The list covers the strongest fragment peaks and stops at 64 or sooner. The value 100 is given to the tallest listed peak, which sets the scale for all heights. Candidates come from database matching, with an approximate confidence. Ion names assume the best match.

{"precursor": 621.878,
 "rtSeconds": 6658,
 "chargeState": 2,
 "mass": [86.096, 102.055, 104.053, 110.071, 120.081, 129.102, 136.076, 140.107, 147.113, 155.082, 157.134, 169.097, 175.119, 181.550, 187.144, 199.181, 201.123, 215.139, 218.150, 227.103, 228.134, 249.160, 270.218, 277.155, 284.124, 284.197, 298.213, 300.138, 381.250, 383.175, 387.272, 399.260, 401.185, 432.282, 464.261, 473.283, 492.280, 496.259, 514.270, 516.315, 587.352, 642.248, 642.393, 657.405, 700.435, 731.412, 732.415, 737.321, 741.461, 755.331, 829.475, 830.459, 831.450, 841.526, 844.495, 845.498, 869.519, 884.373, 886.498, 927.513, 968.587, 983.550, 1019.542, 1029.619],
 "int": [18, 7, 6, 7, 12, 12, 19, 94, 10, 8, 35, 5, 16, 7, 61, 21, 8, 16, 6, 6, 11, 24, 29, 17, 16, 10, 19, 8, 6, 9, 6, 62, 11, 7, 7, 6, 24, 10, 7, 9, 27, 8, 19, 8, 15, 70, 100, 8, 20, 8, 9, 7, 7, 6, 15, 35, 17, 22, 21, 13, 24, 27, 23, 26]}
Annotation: 86.096 (immonium L/I), 104.053 (immonium M), 129.102 (y1-H2O), 147.113 (y1), 187.144 (a2), 201.123 (y2-NH3), 215.139 (b2), 218.150 (y2), 300.138 (int PAM), 381.250 (b3-H2O), 399.260 (b3), 401.185 (int PAMT), 432.282 (y4), 514.270 (int PAMTI), 731.412 (y7), 844.495 (y8)
Interpretation: TLK[Propionyl]IPAMTIAK
How sure: 0.90
Monoisotopic mass: 1241.7417 Da; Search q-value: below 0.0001; Protein match: 60 kDa heat shock protein, mitochondrial (HSPD1, P10809); Taxon: Homo sapiens; Residues the ladder does not order: T1-L2, P5-M7, T8-I9

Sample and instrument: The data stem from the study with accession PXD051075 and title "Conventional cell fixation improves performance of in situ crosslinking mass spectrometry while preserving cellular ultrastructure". Species in the dataset: Escherichia coli and Homo sapiens. Experimental condition: strain: A549; material: cells; treatment: 4% formaldehyde fixation; dose: 1 mM labeling reagent; time: 30 min labeling; medium: Ham's F-12K with 10% FBS. The proteins were cleaved with trypsin. Setup: Orbitrap Eclipse, HCD.